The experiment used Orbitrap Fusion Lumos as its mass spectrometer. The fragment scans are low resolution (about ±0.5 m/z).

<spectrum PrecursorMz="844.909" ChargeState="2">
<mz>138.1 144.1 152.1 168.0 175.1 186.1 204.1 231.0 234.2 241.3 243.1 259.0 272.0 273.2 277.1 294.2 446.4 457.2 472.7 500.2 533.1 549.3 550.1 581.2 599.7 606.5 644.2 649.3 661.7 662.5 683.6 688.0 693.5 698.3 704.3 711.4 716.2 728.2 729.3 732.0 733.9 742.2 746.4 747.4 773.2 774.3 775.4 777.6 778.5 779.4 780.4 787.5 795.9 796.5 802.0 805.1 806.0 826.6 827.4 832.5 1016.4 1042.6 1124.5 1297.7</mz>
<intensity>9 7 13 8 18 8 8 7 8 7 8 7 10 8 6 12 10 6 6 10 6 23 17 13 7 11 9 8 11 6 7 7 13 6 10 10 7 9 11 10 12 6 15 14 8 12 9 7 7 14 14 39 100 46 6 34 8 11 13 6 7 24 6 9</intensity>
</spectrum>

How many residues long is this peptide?
14 amino acid residues.

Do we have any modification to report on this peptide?
Yes, report phosphorylation on S5.

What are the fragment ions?
175.1	y_1
446.4	y_4
704.3	y_6
832.5	y_7
1042.6	y_9
698.3	y_12^2+
294.2	b_2
1297.7	y_12-98
277.1	b_2-17
549.3	b_5-98
1016.4	b_9-98
716.2	a_6
795.9	precursor-98^2+

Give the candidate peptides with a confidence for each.
1. HREGS(ph)PLKEESLAR (prob. 0.98)

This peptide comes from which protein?
Ermin (Ermn, Q5EBJ4), residues 207 to 220.

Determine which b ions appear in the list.
b2.

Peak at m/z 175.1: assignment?
The peak at m/z 175.1 is assigned to y_1, which represents the last residue (R), charge 1+.